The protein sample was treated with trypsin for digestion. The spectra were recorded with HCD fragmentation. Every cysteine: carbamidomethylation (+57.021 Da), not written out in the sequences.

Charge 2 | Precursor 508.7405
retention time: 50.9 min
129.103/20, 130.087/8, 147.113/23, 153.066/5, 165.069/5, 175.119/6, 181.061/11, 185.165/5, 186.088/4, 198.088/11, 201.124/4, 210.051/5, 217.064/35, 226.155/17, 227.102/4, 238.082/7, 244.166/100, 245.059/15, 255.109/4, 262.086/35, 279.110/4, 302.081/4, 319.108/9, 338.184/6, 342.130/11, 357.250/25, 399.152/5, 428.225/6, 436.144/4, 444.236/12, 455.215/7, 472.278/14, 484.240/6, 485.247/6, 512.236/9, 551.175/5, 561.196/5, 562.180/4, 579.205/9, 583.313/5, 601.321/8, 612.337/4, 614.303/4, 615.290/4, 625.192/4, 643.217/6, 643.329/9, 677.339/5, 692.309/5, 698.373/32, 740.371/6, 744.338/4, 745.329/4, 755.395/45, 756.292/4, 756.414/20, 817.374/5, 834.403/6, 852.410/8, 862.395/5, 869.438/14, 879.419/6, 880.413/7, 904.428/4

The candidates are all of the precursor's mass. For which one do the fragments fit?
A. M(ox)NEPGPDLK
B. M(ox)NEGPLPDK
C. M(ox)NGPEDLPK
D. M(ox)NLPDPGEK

Candidate C: M(ox)NGPEDLPK.

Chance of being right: 0.99
Fragment assignments: y1-H2O 129.103, y1-NH3 130.087, y1 147.113, b2-CH4SO 198.088, y2-H2O 226.155, internal-PE 227.102, y2 244.166, b2-NH3 245.059, b3-CH4SO 255.109, b2 262.086, b3-NH3 302.081, b3 319.108, internal-PED 342.130, y3 357.250, internal-GPED 399.152, internal-PEDL 455.215, y4 472.278, y5-H2O 583.313, y5 601.321, y6 698.373, y7 755.395, b7-NH3 756.292, y8-NH3 852.410, y8 869.438